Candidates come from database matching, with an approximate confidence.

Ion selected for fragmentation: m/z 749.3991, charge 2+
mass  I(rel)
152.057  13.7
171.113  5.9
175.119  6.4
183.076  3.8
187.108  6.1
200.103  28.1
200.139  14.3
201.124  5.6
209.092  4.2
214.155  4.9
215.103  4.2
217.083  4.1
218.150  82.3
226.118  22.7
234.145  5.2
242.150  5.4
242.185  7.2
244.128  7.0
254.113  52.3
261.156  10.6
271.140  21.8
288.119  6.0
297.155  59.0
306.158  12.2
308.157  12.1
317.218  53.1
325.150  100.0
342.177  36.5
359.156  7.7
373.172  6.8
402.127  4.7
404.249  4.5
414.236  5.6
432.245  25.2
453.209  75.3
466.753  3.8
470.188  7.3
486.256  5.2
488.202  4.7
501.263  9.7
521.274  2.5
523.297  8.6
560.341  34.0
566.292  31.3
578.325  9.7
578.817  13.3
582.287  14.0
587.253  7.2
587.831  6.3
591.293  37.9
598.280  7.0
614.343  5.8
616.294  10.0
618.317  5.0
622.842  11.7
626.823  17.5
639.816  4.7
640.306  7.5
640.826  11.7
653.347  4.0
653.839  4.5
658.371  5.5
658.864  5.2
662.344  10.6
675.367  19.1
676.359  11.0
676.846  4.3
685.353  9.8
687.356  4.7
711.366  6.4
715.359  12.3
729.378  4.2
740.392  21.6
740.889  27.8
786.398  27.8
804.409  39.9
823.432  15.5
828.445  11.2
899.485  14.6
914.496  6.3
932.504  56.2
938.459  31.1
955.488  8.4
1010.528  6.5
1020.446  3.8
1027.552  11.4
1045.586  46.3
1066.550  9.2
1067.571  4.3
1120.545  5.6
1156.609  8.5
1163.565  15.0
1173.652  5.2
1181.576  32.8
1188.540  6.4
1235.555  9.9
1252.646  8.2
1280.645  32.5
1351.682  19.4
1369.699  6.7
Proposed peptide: (pyro)-QAAAQLKEDKDVAK
Conf.: 99%
Modified residues: cyclisation to pyroglutamate on the N-terminus; Mass error: +0.1 ppm; Bonds covered: 12 of 13; Protein: Large ribosomal subunit protein bL17 (rplQ, Q5LW31); Species: Ruegeria pomeroyi
Fragment matches:
171.113  VA internal
183.076  b2
187.108  DV-CO internal
200.103  AQ internal
200.139  y2-H2O
201.124  y2-NH3
214.155  QL-CO internal
215.103  DV internal
218.150  y2
226.118  a3
242.150  QL internal
242.185  LK internal
244.128  DK internal
254.113  b3
271.140  AAQ internal
297.155  a4
317.218  y3
325.150  b4
342.177  AAAQ internal
359.156  DKD internal
373.172  KED internal
414.236  y4-H2O
432.245  y4
453.209  b5
466.753  y8^2
486.256  LKED internal
501.263  KEDK internal
523.297  y9^2
560.341  y5
566.292  b6
578.325  y10-H2O^2
578.817  y10-NH3^2
582.287  b11-H2O^2
591.293  b11^2
622.842  y11^2
640.826  b12^2
675.367  y6
740.392  precursor-H2O^2
740.889  precursor-NH3^2
786.398  y7-H2O
804.409  y7
823.432  b8
914.496  y8-H2O
932.504  y8
938.459  b9
1045.586  y9
1066.550  b10
1156.609  y10-NH3
1163.565  b11-H2O
1173.652  y10
1181.576  b11
1252.646  a12
1280.645  b12
1351.682  b13

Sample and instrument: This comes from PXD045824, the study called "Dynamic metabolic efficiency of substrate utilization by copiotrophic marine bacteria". Organisms in this study: Alteromonas macleodii and Ruegeria pomeroyi DSS-3. Sample details: strain: DSS-3; material: cells; medium: glucose + acetate. Digestion: trypsin. Instrument for these spectra: Orbitrap Fusion.